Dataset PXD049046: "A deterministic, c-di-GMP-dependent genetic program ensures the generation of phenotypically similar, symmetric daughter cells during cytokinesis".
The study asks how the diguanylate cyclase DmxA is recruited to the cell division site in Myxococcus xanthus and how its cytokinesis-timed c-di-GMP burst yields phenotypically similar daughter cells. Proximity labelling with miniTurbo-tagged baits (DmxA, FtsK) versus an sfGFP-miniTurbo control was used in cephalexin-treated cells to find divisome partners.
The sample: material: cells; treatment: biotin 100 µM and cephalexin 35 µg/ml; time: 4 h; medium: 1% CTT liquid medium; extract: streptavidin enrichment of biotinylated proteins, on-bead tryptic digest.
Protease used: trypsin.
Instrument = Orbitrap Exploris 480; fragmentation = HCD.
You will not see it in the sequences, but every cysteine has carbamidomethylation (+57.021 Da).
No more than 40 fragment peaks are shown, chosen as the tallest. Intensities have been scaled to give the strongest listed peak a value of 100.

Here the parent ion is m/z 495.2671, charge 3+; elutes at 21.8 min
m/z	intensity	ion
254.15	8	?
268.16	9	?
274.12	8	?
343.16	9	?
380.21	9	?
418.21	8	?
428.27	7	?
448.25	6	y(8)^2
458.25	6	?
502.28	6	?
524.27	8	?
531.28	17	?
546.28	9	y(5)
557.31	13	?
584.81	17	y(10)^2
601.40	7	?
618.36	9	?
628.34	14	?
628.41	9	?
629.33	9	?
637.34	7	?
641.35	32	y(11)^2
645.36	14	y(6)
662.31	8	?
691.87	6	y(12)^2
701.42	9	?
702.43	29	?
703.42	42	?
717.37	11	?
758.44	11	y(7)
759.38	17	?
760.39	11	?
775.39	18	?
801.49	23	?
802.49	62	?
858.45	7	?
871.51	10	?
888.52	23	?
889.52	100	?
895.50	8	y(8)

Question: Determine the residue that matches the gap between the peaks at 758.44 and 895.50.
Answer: Peak-to-peak difference 137.06; matches histidine (H), residue mass 137.06.

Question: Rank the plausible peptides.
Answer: TTLCLHIVAEAQK [99%]

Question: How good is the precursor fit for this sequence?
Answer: -4.7 ppm, based on a calculated m/z of 495.2694.